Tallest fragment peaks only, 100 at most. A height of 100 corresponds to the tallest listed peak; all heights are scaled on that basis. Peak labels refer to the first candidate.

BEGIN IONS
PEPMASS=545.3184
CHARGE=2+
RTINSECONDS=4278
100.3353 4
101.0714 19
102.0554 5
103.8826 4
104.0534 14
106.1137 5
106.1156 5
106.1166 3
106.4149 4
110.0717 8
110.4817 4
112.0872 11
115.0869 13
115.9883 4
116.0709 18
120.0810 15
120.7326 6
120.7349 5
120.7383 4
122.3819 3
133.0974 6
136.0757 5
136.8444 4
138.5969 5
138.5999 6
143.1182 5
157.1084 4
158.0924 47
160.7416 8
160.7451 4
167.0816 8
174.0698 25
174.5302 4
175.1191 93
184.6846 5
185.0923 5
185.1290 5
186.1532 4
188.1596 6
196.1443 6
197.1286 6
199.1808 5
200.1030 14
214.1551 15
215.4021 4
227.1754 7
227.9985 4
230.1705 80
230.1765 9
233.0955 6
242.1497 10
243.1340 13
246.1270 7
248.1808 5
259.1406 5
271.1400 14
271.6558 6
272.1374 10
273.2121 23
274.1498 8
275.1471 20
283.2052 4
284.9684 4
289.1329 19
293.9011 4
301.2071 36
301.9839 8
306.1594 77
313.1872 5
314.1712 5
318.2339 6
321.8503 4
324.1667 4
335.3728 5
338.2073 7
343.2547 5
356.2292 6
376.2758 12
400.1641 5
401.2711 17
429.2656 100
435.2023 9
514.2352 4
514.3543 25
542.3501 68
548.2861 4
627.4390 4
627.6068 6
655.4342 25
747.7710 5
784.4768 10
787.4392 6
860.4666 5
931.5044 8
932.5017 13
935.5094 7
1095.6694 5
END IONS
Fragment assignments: 175.1191 y1 +R, 306.1594 y2 +M, 435.2023 y3 +E, 548.2861 y4 +L, 301.2071 b1 +[+229.1629]-A, 542.3501 b3 +LQ, 655.4342 b4 +L, 784.4768 b5 +E, 157.1084 y1-H2O, 158.0924 y1-NH3, 289.1329 y2-NH3, 273.2121 a1, 514.3543 a3, 627.4390 a4, 101.0714 Imm-Q, 102.0554 Imm-E, 104.0534 Imm-M, 112.0872 Imm-R-NH3, 230.1705 tag ion
Possible peptides:
1. [+229.1629]-ALQLEMR | strong, 95%
Mods: a TMT 6/10/11-plex tag on the N-terminus
Molecular formula: C44[13C]4H85N12[15N]O13S
Monoisotopic mass: 1088.6215 Da
Mass error: +0.7 ppm
Backbone bonds with an ion: 5 of 6
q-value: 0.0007
Neutral mass: 1088.622 Da
Stretches of unproven order: L2-Q3

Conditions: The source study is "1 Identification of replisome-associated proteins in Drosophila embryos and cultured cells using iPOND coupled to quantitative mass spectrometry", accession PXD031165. Origin (species): Drosophila melanogaster. Experimental condition: material: whole embryos; time: 3-5 h after egg laying (post-MZT); extract: iPOND streptavidin pull-down of EdU-labelled nascent chromatin; multiplexed conditions: EdU pulse and thymidine chase replicates. Proteins were cut into peptides with trypsin. Fragmentation = HCD.